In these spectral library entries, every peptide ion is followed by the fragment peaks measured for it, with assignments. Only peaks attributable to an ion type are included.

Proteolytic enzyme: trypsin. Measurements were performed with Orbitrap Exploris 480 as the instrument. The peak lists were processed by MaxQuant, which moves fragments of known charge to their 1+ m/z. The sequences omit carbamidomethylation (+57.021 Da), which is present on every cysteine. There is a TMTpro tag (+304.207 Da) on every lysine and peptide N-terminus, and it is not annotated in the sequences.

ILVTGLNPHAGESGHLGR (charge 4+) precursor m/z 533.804
110.07 / 41 imm(H)
143.12 / 6 internal GL-CO
171.11 / 4 internal GL
175.12 / 6 y1
207.12 / 8 internal PH-CO
209.10 / 9 internal HA
232.14 / 8 y2
235.12 / 24 internal PH
305.21 / 10 intact tag
340.84 / 5 y10+++
345.22 / 13 y3
390.30 / 16 a1
418.30 / 100 b1
482.28 / 4 y4
531.38 / 98 b2
626.34 / 13 y6
630.45 / 23 b3
713.49 / 6 b4-H2O
731.50 / 4 b4
755.38 / 3 y7
788.52 / 14 b5
812.40 / 48 y8
883.44 / 80 y9
1020.49 / 66 y10
1117.55 / 74 y11
1231.59 / 4 y12
1401.69 / 5 y14
1502.74 / 11 y15
How sure: 99%

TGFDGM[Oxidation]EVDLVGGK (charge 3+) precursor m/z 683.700
120.08 / 36 imm(F)
305.21 / 23 intact tag
451.32 / 34 y1
463.28 / 9 b2
508.34 / 21 y2
565.36 / 100 y3
610.35 / 15 b3
664.43 / 15 y4
725.38 / 10 b4
782.40 / 67 b5
929.43 / 17 b6
How sure: 99%

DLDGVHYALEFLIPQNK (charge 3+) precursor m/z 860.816
110.07 / 32 imm(H)
120.08 / 8 imm(F)
136.08 / 3 imm(Y)
305.21 / 7 intact tag
372.17 / 3 internal HYA
395.74 / 2 y4++
451.32 / 9 y1
565.36 / 15 y2
648.35 / 9 b3
693.42 / 4 y3
705.37 / 9 b4
776.44 / 5 a5
790.47 / 98 y4
804.44 / 50 b5
903.55 / 6 y5
913.50 / 8 a6
941.50 / 88 b6
1104.56 / 49 b7
1175.60 / 100 b8
1260.69 / 5 a9
1288.68 / 40 b9
1389.73 / 5 a10
1417.72 / 99 b10
1564.79 / 38 b11
How sure: 99%

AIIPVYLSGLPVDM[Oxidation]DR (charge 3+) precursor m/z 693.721
136.08 / 79 imm(Y)
175.12 / 15 y1
305.21 / 15 intact tag
373.18 / 9 y3-CH4SO
376.25 / 22 b1
489.33 / 47 b2
602.42 / 100 b3
684.33 / 25 y6-CH4SO
699.47 / 20 b4
748.33 / 22 y6
798.54 / 50 b5
941.47 / 17 y9-CH4SO
961.60 / 7 b6
How sure: 99%